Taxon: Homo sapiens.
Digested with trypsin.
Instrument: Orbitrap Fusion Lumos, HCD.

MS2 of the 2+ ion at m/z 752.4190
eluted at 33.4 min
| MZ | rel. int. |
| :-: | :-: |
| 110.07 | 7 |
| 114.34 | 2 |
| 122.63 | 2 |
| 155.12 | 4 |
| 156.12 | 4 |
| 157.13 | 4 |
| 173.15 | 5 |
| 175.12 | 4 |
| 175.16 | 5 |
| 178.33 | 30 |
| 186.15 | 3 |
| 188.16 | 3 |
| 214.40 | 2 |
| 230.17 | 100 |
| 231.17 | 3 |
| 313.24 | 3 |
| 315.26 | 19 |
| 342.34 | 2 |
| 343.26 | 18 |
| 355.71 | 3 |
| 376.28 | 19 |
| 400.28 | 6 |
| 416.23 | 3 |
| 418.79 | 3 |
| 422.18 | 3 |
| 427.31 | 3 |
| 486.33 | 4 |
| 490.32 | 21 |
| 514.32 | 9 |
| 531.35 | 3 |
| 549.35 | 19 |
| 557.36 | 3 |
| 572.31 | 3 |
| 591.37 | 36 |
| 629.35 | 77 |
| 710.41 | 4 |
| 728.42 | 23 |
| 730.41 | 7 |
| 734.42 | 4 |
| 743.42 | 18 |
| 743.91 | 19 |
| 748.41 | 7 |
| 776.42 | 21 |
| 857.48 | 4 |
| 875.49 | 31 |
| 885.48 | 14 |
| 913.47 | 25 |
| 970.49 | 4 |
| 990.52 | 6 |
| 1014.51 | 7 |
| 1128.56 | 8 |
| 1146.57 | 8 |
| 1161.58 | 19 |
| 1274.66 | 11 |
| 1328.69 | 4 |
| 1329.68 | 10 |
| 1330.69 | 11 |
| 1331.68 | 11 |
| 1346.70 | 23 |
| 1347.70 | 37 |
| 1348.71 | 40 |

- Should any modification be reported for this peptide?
  Reportable modification: yes; a TMT 6/10/11-plex tag on the N-terminus and a TMT 6/10/11-plex tag on K9.

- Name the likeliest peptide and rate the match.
  (+229.16)-LGNDFHTNK(+229.16) - 0.99

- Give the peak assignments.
  110.07 -> imm H | 230.17 -> cleaved tag | 315.26 -> a1 | 343.26 -> b1 | 355.71 -> y4-H2O++ | 376.28 -> y1 | 400.28 -> b2 | 486.33 -> a3 | 490.32 -> y2 | 514.32 -> b3 | 591.37 -> y3 | 629.35 -> b4 | 710.41 -> y4-H2O | 728.42 -> y4 | 743.42 -> precursor-H2O++ | 743.91 -> precursor-NH3++ | 748.41 -> a5 | 776.42 -> b5 | 857.48 -> y5-H2O | 875.49 -> y5 | 885.48 -> a6 | 913.47 -> b6 | 990.52 -> y6 | 1014.51 -> b7 | 1128.56 -> b8 | 1161.58 -> y8

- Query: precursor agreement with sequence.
  The expected m/z is 752.4196, making the error -0.8 ppm.

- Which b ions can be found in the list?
  b1, b2, b3, b4, b5, b6, b7 and b8.

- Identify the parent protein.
  Small ribosomal subunit protein eS17 (RPS17, P08708), residues 24 to 32.

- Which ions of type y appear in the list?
  y1, y2, y3, y4, y5, y6 and y8.